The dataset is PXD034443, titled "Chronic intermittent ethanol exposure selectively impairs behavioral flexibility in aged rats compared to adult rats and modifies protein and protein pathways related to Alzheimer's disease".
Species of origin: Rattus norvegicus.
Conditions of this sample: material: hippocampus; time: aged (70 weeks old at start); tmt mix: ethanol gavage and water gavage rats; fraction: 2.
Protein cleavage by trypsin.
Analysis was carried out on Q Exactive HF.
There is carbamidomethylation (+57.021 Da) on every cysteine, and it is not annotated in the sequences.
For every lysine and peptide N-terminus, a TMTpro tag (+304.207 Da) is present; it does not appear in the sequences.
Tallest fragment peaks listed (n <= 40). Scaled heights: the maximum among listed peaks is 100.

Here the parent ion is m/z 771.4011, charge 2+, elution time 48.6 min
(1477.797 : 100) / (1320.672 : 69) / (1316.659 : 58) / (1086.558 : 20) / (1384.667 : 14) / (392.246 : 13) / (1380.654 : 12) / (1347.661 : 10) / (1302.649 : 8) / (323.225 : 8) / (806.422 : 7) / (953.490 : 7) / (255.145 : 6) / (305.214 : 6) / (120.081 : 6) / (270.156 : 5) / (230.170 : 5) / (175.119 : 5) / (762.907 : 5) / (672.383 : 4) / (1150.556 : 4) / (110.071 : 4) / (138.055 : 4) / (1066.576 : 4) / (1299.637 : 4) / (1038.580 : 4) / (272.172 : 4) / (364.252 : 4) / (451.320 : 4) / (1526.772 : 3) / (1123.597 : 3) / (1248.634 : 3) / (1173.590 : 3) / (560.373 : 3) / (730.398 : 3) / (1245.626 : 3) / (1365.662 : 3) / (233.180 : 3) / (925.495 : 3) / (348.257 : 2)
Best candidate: SPSTEFIGM(ox)PR
How sure: fairly high, 90%
Could also be: nothing close
Mods: oxidation on M9; Calculated monoisotopic mass: 1540.7880 Da; Precursor mass error: -0.2 ppm; Bonds covered: 7 of 10; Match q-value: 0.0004; Measured neutral mass: 1540.788 Da
Interpreted peaks: 175.119 is y1, 272.172 is y2, 1150.556 is y10, 392.246 is b1, 806.422 is b5, 953.490 is b6, 1066.576 is b7, 1123.597 is b8, 255.145 is y2-NH3, 672.383 is y6-CH4SO, 1086.558 is y10-CH4SO, 364.252 is a1, 925.495 is a6, 1038.580 is a7, 120.081 is F immonium, 305.214 is intact tag